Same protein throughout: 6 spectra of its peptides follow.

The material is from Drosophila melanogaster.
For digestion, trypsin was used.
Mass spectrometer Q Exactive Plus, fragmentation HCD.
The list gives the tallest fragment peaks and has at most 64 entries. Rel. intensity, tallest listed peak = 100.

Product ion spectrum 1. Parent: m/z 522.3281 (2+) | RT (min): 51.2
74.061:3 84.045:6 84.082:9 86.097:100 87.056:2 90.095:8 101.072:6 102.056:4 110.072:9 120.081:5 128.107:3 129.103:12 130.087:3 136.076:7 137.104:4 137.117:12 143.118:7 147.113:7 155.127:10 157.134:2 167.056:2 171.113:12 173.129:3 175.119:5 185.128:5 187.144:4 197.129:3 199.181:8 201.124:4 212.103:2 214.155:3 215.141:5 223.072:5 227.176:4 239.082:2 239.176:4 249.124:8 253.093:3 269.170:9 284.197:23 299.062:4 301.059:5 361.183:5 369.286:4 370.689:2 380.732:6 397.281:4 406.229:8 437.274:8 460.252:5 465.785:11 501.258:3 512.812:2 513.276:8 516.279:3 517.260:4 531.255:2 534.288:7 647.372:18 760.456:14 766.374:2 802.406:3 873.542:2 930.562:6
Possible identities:
1. LGLLLQHNK[Label:13C(6)15N(2)] | 0.99
Interpreted peaks: 84.045 -> immonium Q-NH3 | 86.097 -> immonium L/I | 87.056 -> immonium N | 101.072 -> immonium Q | 110.072 -> immonium H | 137.117 -> y1-H2O | 143.118 -> a2 | 155.127 -> y1 | 171.113 -> b2 | 199.181 -> internal LL-CO | 227.176 -> internal LL | 269.170 -> y2 | 284.197 -> b3 | 369.286 -> a4 | 380.732 -> y6++ | 397.281 -> b4 | 406.229 -> y3 | 437.274 -> y7++ | 465.785 -> y8++ | 516.279 -> y4-H2O | 517.260 -> y4-NH3 | 534.288 -> y4 | 647.372 -> y5 | 760.456 -> y6 | 873.542 -> y7 | 930.562 -> y8

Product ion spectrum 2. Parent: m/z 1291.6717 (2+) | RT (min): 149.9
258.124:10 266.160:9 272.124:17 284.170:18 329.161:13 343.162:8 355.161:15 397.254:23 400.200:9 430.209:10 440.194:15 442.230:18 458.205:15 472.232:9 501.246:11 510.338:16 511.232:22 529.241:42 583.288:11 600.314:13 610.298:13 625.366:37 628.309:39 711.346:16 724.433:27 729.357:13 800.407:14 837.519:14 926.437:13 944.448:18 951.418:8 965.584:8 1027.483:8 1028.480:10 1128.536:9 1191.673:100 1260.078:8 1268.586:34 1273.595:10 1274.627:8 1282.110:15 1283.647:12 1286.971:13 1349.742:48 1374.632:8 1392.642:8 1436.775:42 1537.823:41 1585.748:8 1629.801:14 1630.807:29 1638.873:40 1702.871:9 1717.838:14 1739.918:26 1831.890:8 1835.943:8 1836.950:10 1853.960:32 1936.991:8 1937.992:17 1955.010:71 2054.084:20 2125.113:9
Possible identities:
1. EAAWAVTNTTTSGTPEQIVDLIEK[Label:13C(6)15N(2)] | 0.90
Interpreted peaks: 258.124 -> internal AW | 266.160 -> y2-H2O | 272.124 -> b3 | 284.170 -> y2 | 329.161 -> internal AAW | 343.162 -> internal SGTP | 355.161 -> internal PEQ | 397.254 -> y3 | 400.200 -> internal AAWA | 430.209 -> a4 | 440.194 -> b4-H2O | 458.205 -> b4 | 501.246 -> a5 | 510.338 -> y4 | 511.232 -> b5-H2O | 529.241 -> b5 | 600.314 -> a6 | 610.298 -> b6-H2O | 625.366 -> y5 | 628.309 -> b6 | 711.346 -> b7-H2O | 724.433 -> y6 | 729.357 -> b7 | 837.519 -> y7 | 926.437 -> b9-H2O | 944.448 -> b9 | 965.584 -> y8 | 1027.483 -> b10-H2O | 1128.536 -> b11-H2O | 1191.673 -> y10 | 1349.742 -> y12 | 1436.775 -> y13 | 1537.823 -> y14 | 1638.873 -> y15 | 1739.918 -> y16 | 1835.943 -> y17-H2O | 1836.950 -> y17-NH3 | 1853.960 -> y17 | 1936.991 -> y18-H2O | 1937.992 -> y18-NH3 | 1955.010 -> y18 | 2054.084 -> y19 | 2125.113 -> y20

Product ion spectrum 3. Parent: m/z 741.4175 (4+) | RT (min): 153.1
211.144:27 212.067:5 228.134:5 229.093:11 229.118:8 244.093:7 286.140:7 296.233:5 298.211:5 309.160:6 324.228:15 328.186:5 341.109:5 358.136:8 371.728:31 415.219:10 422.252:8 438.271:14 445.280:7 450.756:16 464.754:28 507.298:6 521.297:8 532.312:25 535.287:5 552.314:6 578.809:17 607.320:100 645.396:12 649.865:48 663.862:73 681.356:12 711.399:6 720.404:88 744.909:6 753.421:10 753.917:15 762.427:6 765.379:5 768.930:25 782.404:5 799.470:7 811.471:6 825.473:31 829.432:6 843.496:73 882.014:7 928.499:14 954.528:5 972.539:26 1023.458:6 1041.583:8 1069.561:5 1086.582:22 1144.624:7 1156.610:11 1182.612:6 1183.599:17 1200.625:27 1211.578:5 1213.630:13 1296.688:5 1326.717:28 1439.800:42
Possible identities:
1. DIVIHHNVIDGILPLINNETPLSFLR[Label:13C(6)15N(4)] | 0.99
Interpreted peaks: 211.144 -> internal LP | 228.134 -> internal IN | 229.093 -> internal NN | 229.118 -> b2 | 244.093 -> internal NE | 286.140 -> internal IDG | 298.211 -> y2 | 324.228 -> internal ILP | 328.186 -> b3 | 358.136 -> internal NNE | 371.728 -> y6++ | 415.219 -> b7++ | 422.252 -> y7++ | 438.271 -> internal PLIN | 445.280 -> y3 | 464.754 -> b8++ | 521.297 -> b9++ | 532.312 -> y4 | 535.287 -> y9-NH3++ | 552.314 -> internal PLINN | 578.809 -> b10++ | 607.320 -> b11++ | 645.396 -> y5 | 663.862 -> b12++ | 681.356 -> internal PLINNE | 711.399 -> b13-H2O++ | 720.404 -> b13++ | 753.421 -> y13-H2O++ | 753.917 -> y13-NH3++ | 762.427 -> y13++ | 768.930 -> b14++ | 825.473 -> b15++ | 829.432 -> b7 | 843.496 -> y7 | 882.014 -> b16++ | 928.499 -> b8 | 954.528 -> y8-H2O | 972.539 -> y8 | 1041.583 -> b9 | 1069.561 -> y9-NH3 | 1086.582 -> y9 | 1156.610 -> b10 | 1182.612 -> y10-H2O | 1183.599 -> y10-NH3 | 1200.625 -> y10 | 1213.630 -> b11 | 1296.688 -> y11-NH3 | 1326.717 -> b12 | 1439.800 -> b13

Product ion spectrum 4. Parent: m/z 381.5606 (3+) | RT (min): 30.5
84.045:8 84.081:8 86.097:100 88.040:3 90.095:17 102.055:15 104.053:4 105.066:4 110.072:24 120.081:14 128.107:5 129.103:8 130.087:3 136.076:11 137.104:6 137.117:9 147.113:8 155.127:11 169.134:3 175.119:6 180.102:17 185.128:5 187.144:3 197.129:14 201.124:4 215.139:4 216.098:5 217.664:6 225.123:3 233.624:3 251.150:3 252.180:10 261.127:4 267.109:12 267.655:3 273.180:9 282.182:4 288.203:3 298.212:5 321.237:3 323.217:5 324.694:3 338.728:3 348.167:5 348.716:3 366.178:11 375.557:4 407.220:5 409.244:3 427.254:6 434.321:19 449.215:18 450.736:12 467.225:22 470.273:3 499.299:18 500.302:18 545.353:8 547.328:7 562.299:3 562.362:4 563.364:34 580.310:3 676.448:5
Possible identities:
1. HEVTIELR[Label:13C(6)15N(4)]K[Label:13C(6)15N(2)] | 0.99
Interpreted peaks: 84.045 -> immonium E-H2O | 86.097 -> immonium L/I | 102.055 -> immonium E | 110.072 -> immonium H | 137.117 -> y1-H2O | 155.127 -> y1 | 187.144 -> internal TI-CO | 197.129 -> internal TI-H2O | 201.124 -> internal VT | 215.139 -> internal TI | 217.664 -> y3++ | 267.109 -> b2 | 273.180 -> y4-H2O++ | 321.237 -> y2 | 338.728 -> y5++ | 348.167 -> b3-H2O | 366.178 -> b3 | 375.557 -> parent-H2O+++ | 409.244 -> internal ELR[Label:13C(6)15N(4)] | 434.321 -> y3 | 449.215 -> b4-H2O | 467.225 -> b4 | 545.353 -> y4-H2O | 562.299 -> b5-H2O | 563.364 -> y4 | 580.310 -> b5 | 676.448 -> y5

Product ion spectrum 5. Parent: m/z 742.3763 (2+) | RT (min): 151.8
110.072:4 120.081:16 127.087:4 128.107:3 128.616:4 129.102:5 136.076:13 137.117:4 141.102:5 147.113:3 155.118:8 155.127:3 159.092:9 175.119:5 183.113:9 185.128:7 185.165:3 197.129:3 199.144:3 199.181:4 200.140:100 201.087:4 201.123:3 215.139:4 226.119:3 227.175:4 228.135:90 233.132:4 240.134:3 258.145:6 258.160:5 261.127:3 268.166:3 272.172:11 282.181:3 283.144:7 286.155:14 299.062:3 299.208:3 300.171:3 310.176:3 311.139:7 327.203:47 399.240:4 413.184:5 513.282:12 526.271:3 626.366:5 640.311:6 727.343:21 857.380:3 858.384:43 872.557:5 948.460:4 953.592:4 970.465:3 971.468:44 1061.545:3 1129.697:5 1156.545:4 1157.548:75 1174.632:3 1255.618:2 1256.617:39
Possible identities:
1. NIVWLMSNLC[Nethylmaleimide]R[Label:13C(6)15N(4)] | 0.99
Interpreted peaks: 159.092 -> immonium W | 185.128 -> y1 | 200.140 -> a2 | 228.135 -> b2 | 258.160 -> internal VW-CO | 286.155 -> internal VW | 299.208 -> a3 | 300.171 -> internal WL | 310.176 -> b3-NH3 | 327.203 -> b3 | 399.240 -> internal IVW | 413.184 -> y2 | 513.282 -> b4 | 526.271 -> y3 | 626.366 -> b5 | 640.311 -> y4 | 727.343 -> y5 | 858.384 -> y6 | 971.468 -> y7 | 1157.548 -> y8 | 1256.617 -> y9

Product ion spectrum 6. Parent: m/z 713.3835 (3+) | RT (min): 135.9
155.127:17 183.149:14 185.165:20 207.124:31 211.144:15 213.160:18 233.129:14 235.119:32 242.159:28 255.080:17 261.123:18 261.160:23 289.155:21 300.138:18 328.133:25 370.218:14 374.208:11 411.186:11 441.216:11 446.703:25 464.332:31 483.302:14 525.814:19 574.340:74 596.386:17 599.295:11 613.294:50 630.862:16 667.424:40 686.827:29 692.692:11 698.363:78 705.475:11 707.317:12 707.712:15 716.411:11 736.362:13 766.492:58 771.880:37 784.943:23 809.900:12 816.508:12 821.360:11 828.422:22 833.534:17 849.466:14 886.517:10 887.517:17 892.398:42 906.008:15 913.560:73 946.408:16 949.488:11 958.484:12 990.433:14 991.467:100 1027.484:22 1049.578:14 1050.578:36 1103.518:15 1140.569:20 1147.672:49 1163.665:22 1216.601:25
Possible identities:
1. C[Nethylmaleimide]VIEHNAVPHFVALLQSK[Label:13C(6)15N(2)] | 0.99
Interpreted peaks: 155.127 -> y1 | 185.165 -> internal VI-CO | 207.124 -> internal PH-CO | 213.160 -> internal VI | 235.119 -> internal PH | 242.159 -> y2 | 300.138 -> a2 | 328.133 -> b2 | 370.218 -> y3 | 411.186 -> b6++ | 441.216 -> b3 | 446.703 -> b7++ | 483.302 -> y4 | 525.814 -> y9++ | 574.340 -> y10++ | 596.386 -> y5 | 613.294 -> b10++ | 667.424 -> y6 | 686.827 -> b11++ | 707.317 -> b5 | 707.712 -> parent-NH3+++ | 716.411 -> y13++ | 736.362 -> b12++ | 766.492 -> y7 | 771.880 -> b13++ | 784.943 -> y14++ | 821.360 -> b6 | 828.422 -> b14++ | 849.466 -> y15++ | 892.398 -> b7 | 906.008 -> y16++ | 913.560 -> y8 | 991.467 -> b8 | 1147.672 -> y10

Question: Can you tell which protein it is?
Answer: Importin subunit alpha (Pen, P52295).

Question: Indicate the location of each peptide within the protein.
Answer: HEVTIELRK (28-36), CVIEHNAVPHFVALLQSK (150-167), DIVIHHNVIDGILPLINNETPLSFLR (191-216), NIVWLMSNLCR (217-227), LGLLLQHNK (329-337), EAAWAVTNTTTSGTPEQIVDLIEK (385-408).

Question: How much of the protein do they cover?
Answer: The protein has 522 residues and they cover 97 of them (19%).